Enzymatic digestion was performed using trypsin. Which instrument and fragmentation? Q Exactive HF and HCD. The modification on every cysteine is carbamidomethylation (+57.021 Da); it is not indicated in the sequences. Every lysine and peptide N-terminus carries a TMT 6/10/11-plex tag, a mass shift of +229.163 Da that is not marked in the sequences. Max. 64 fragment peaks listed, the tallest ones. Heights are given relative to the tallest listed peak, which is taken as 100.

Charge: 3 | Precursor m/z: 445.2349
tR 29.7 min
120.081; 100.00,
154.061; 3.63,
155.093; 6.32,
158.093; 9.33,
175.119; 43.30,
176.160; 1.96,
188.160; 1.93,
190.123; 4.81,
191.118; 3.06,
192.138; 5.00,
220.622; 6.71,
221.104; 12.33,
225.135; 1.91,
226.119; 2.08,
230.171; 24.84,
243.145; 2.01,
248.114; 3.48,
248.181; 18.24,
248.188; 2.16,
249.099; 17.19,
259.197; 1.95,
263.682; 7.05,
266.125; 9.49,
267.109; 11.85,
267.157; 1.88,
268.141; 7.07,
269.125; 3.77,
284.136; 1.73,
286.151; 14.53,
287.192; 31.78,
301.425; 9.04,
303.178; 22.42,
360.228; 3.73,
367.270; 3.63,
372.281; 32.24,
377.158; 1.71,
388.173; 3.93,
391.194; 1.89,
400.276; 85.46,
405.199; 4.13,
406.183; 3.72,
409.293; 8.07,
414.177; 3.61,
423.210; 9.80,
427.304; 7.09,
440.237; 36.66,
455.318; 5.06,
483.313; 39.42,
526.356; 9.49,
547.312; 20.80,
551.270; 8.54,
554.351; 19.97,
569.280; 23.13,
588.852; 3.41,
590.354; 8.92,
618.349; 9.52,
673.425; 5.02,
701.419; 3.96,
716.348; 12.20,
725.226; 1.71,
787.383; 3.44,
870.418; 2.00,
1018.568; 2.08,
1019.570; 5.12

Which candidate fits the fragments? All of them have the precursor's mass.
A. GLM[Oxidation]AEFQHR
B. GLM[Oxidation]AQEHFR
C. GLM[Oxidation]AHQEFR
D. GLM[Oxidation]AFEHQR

D, GLM[Oxidation]AFEHQR. For the b and y ions, the match counts are 9 for A, 7 for B, 8 for C and 11 for D.

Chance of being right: 99%
Explained peaks: 175.119 is y1, 303.178 is y2, 440.237 is y3, 220.622 is y3^2+, 569.280 is y4, 716.348 is y5, 787.383 is y6, 287.192 is b1, 400.276 is b2, 547.312 is b3, 618.349 is b4, 158.093 is y1-NH3, 286.151 is y2-NH3, 423.210 is y3-NH3, 551.270 is y4-H2O, 870.418 is y7-CH4SO, 483.313 is b3-CH4SO, 554.351 is b4-CH4SO, 701.419 is b5-CH4SO, 259.197 is a1, 372.281 is a2, 590.354 is a4, 249.099 is EH-H2O internal, 266.125 is HQ internal, 267.109 is EH internal, 414.177 is FEH internal, 120.081 is immonium F, 230.171 is tag ion